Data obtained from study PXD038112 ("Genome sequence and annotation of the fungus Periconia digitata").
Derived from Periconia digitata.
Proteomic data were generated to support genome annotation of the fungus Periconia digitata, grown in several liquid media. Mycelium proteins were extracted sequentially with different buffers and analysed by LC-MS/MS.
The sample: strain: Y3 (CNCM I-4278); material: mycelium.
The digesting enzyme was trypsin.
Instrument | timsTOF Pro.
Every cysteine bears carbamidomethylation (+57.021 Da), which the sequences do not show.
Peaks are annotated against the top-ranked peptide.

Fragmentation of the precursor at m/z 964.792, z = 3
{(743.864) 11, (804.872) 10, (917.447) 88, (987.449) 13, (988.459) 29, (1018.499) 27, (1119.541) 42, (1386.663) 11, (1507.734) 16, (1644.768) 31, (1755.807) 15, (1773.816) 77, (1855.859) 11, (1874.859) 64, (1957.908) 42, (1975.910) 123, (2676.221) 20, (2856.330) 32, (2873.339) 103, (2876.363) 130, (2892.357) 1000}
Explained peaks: 743.864 is b14++ | 804.872 is y16++ | 917.447 is y9 | 987.449 is b9 | 988.459 is b19++ | 1018.499 is y10 | 1119.541 is y11 | 1644.768 is b16 | 1755.807 is b17-H2O | 1773.816 is b17 | 1874.859 is b18 | 1957.908 is b19-H2O | 1975.910 is b19 | 2892.357 is prec
Peptide: SKPMTNAEQPTVTTGTETTPADTTSTPK
Certainty: very likely, 90%
Modified residues: none
Bond coverage: 7 of 27
Protein's organism: Periconia digitata
Observed mass: 2891.354 Da
Stretches of unproven order: S1-Q9, P10-V12, G15-T16, P20-K28